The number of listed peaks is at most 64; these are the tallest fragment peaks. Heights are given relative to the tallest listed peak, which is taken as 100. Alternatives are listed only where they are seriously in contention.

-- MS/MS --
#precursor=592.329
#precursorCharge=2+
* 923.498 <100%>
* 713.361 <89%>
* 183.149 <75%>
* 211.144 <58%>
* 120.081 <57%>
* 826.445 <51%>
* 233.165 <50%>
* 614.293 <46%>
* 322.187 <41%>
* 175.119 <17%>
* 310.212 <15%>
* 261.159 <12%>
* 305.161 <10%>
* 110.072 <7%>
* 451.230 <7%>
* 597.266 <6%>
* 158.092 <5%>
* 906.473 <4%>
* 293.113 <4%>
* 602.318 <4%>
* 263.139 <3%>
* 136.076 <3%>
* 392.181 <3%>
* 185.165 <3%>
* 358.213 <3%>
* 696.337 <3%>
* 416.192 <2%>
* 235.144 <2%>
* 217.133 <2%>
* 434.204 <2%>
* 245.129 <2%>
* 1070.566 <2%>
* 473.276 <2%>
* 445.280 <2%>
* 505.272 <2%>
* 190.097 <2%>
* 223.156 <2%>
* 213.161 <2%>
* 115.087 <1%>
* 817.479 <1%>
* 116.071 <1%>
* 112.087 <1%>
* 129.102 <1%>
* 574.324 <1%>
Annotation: 112.087: Imm-R-NH3; 120.081: Imm-F; 136.076: Imm-Y; 158.092: y1-NH3; 175.119: y1; 183.149: int. PL-CO; 185.165: int. LV-CO; 211.144: int. PL; 213.161: int. LV; 217.133: int. FP-CO; 233.165: a2; 235.144: int. VY-CO; 245.129: int. FP; 261.159: b2; 263.139: int. VY; 293.113: int. YE; 305.161: y2-NH3; 310.212: int. PLV; 322.187: y2; 358.213: b3; 392.181: int. VYE; 434.204: y3-NH3; 451.230: y3; 473.276: int. PLVY; 597.266: y4-NH3; 602.318: int. PLVYE; 614.293: y4; 696.337: y5-NH3; 713.361: y5; 826.445: y6; 906.473: y7-NH3; 923.498: y7; 1070.566: y8
Potential peptides:
  IFPLVYEFR [99%]
Molecular formula: C60H86N12O13
Theoretical neutral mass: 1182.6437 Da
Matched intensity: 97%
Cleavages seen: 8 of 8
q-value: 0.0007
Source protein: TATA box-binding protein-like 1 (LOC118273274, A0A2H1VDQ2)
Organism: Spodoptera frugiperda

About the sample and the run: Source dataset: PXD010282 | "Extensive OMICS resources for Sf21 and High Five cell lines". Species in the dataset: Spodoptera frugiperda and Trichoplusia ni. Experimental condition: strain: Sf21; material: cells; extract: tryptic peptides, high pH reversed-phase prefractionated; method: MaxQuant Andromeda peak list, HCD FTMS. The protein sample was treated with trypsin for digestion. Processing: isotope clusters collapsed and converted to charge 1; other peaks left as measured.